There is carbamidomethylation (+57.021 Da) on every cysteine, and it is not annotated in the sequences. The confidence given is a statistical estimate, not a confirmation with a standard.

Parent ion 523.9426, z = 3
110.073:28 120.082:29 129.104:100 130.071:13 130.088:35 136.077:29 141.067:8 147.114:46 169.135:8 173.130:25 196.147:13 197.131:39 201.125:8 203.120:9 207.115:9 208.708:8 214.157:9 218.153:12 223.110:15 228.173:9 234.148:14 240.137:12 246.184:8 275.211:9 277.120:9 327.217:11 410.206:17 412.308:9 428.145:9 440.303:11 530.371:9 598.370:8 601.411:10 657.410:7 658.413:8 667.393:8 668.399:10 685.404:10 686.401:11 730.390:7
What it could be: none found
Measured neutral mass: 1568.806 Da

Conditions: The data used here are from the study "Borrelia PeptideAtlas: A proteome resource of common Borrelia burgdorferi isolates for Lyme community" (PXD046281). The sample is from Borreliella burgdorferi. Sample conditions: strain: B31; time: stationary phase; method: Q Exactive.